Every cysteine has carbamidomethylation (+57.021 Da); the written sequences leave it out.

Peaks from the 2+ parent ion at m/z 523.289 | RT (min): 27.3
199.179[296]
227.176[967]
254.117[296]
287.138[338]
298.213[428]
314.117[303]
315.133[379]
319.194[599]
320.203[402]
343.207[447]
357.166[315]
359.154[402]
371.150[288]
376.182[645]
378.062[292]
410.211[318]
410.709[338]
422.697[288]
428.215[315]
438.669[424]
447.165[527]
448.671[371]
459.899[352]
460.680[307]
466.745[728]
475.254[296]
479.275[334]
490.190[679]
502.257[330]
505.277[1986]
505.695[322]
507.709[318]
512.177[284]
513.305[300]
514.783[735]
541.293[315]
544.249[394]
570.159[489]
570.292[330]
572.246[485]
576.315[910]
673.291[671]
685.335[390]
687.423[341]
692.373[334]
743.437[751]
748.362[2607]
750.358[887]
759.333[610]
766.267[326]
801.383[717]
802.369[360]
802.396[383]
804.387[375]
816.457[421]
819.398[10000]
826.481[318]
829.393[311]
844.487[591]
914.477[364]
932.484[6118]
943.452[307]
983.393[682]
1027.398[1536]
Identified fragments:
| m/z | ion |
|---|---|
| 319.19 | y(3)+ |
| 505.28 | y(4)+ |
| 748.36 | y(6)+ |
| 819.40 | y(7)+ |
| 932.48 | y(8)+ |
| 466.75 | y(8)++ |
| 227.18 | b(2)+ |
| 298.21 | b(3)+ |
| 541.29 | b(5)+ |
| 801.38 | y(7)-H2O+ |
| 802.37 | y(7)-NH3+ |
| 914.48 | y(8)-H2O+ |
| 199.18 | a(2)+ |
| 513.31 | a(5)+ |
| 315.13 | ANE internal |
| 428.22 | LANE internal |
Possible identities:
1. ILANEWATK, 0.99
Molecular formula: C48H76N12O14
Bond coverage: 5 of 8
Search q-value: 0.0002
Source protein: 2-dehydro-3-deoxy-D-gluconate 5-dehydrogenase (CCNA_01559, A0A0H3C8A2)
Position in protein: 173-181
Protein's organism: Caulobacter vibrioides
Observed mass: 1044.563 Da
Residues whose order the peaks leave open: N4-E5, A7-K9

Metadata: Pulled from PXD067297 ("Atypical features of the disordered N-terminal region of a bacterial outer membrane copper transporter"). The sample was prepared from Caulobacter vibrioides NA1000. Recorded for this sample: strain: NA1000; medium: PYE. Digestion protease: trypsin. The peptides were measured on timsTOF Pro.